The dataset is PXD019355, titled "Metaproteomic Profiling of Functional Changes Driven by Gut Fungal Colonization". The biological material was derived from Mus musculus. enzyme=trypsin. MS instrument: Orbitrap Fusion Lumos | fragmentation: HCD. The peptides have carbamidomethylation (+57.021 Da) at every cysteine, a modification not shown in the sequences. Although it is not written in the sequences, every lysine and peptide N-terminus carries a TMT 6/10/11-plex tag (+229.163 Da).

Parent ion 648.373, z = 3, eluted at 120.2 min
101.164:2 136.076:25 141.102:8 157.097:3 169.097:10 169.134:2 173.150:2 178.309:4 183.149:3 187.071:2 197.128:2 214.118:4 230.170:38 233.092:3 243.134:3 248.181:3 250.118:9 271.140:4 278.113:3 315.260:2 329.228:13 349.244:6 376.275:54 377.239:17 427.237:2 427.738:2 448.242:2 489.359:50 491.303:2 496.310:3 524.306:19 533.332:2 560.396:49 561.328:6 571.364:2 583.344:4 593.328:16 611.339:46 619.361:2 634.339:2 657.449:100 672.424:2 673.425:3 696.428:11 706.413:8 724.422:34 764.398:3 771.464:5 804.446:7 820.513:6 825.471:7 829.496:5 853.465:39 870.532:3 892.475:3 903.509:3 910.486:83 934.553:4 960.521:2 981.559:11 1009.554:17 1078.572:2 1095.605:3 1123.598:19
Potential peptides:
1. FFSLEGVNYPALK	99%
Molecular formula: C88[13C]8H145N17[15N]2O23 | Bond coverage: 12 of 12 | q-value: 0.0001 | From protein: Cadherin-related family member 5 (Cdhr5, Q8VHF2) | Protein positions: 177-189 | Taxon: Mus musculus | Neutral mass: 1942.097 Da | Order taken from the database: none
Labelled peaks: 376.28 -> y(1); 489.36 -> y(2); 560.40 -> y(3); 657.45 -> y(4); 329.23 -> y(4)^2; 820.51 -> y(5); 934.55 -> y(6); 377.24 -> b(1); 524.31 -> b(2); 611.34 -> b(3); 724.42 -> b(4); 853.47 -> b(5); 910.49 -> b(6); 1009.55 -> b(7); 1123.60 -> b(8); 593.33 -> b(3)-18; 706.41 -> b(4)-18; 892.48 -> b(6)-18; 349.24 -> a(1); 496.31 -> a(2); 583.34 -> a(3); 696.43 -> a(4); 825.47 -> a(5); 981.56 -> a(7); 1095.61 -> a(8); 141.10 -> internal-PA-28; 157.10 -> internal-GV; 169.10 -> internal-PA; 187.07 -> internal-EG; 214.12 -> internal-VN; 243.13 -> internal-LE; 250.12 -> internal-NY-28; 271.14 -> internal-GVN; 278.11 -> internal-NY; 136.08 -> imm. Y; 230.17 -> whole tag